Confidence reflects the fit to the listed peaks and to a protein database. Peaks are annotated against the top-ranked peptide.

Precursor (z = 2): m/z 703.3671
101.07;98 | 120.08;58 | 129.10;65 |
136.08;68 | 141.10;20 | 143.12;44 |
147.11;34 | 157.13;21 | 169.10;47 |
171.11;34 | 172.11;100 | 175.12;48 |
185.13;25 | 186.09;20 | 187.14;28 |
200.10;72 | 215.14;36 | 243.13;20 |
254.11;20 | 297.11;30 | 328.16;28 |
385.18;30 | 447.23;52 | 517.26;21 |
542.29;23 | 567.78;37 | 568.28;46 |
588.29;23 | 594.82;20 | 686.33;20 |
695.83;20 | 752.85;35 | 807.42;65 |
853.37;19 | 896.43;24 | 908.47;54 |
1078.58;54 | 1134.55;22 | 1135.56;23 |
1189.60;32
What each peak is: 147.11 = y1 +K, 807.42 = y7, 908.47 = y8 +T, 1078.58 = y10 +GI, 200.10 = b2 +(+57.02)-AA, 328.16 = b3 +Q, 385.18 = b4 +G, 129.10 = y1-H2O, 1189.60 = y11-NH3, 594.82 = y11-H2O++, 101.07 = a1, 172.11 = a2, 143.12 = internal GI-CO, 171.11 = internal GI, 186.09 = internal QG, 187.14 = internal IT-CO, 215.14 = internal IT, 120.08 = imm F
Ranked matches:
  (+57.02)-AAQGITPFTDLSK, 0.65
Measured neutral mass: 1404.720 Da

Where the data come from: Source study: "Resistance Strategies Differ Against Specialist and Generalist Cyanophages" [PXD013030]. Sample conditions: organism: Synechococcus; treatment: uninfected. Protease: trypsin. Recorded with HCD fragmentation (instrument: Q Exactive).